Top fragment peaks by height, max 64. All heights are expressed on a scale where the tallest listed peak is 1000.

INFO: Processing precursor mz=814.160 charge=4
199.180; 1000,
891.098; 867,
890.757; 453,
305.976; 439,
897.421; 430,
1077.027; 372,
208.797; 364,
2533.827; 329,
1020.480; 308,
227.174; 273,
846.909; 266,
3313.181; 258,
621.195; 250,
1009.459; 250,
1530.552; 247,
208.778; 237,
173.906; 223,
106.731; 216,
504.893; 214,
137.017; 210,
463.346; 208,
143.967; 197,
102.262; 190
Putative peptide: LLLQDPGNHLIN(deam)MTSSTTLNLSADRDAGER (prob. 50%)
Marked peaks:
199.180; 1000 a2,
891.098; 867 y25^3,
890.757; 453 ?,
305.976; 439 ?,
897.421; 430 y17^2,
1077.027; 372 y20^2,
208.797; 364 ?,
2533.827; 329 ?,
1020.480; 308 y19^2,
227.174; 273 b2,
846.909; 266 y16^2,
3313.181; 258 ?,
621.195; 250 ?,
1009.459; 250 ?,
1530.552; 247 ?,
208.778; 237 ?,
173.906; 223 ?,
106.731; 216 ?,
504.893; 214 ?,
137.017; 210 ?,
463.346; 208 ?,
143.967; 197 ?,
102.262; 190 ?

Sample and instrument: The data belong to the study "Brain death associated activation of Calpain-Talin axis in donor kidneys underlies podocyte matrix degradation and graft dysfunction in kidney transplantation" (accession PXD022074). This one is from Homo sapiens. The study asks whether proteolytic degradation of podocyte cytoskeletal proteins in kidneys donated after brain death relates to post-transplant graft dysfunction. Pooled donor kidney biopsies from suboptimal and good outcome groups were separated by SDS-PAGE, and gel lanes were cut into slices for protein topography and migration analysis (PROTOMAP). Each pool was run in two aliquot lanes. Recorded for this sample: run type: fraction series; material: kidney cortex biopsy, pooled; fraction: gel slice 07. Protease: trypsin. Run on Q Exactive HF.